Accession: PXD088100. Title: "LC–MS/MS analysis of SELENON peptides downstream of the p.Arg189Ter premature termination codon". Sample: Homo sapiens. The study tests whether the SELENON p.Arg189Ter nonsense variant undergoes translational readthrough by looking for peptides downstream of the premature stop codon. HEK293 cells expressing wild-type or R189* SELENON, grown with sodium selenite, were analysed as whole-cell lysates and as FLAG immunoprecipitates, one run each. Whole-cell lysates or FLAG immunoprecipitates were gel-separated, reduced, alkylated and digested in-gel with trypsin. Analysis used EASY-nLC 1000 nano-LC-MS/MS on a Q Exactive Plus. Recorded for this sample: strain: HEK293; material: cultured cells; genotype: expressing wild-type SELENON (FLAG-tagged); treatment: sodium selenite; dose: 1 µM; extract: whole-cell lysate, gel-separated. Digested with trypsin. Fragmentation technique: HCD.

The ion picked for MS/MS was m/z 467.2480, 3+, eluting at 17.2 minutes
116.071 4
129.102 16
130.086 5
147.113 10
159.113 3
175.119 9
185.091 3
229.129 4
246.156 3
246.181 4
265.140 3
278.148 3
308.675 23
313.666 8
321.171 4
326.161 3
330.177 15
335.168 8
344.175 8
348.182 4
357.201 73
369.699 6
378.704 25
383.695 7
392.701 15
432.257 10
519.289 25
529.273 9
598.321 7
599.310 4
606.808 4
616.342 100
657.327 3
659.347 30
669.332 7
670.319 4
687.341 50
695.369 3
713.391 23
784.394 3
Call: KREDSAPPSSVAR
Chance of being right: 0.99
Mods: none; Molecular formula: C57H98N20O21; Error: +0.4 ppm; Matched intensity: 77%; Backbone bonds with an ion: 7 of 12; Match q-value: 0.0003
Fragment assignments: 175.119 = y1+, 185.091 = int(PS), 229.129 = y2-NH3+, 246.156 = y2+, 265.140 = b4++, 308.675 = y6++, 335.168 = b6-H2O++, 344.175 = b6++, 357.201 = y7++, 383.695 = b7-H2O++, 392.701 = b7++, 432.257 = y4+, 519.289 = y5+, 529.273 = b4+, 599.310 = y6-NH3+, 616.342 = y6+, 659.347 = a6+, 669.332 = b6-H2O+, 670.319 = b6-NH3+, 687.341 = b6+, 713.391 = y7+, 784.394 = b7+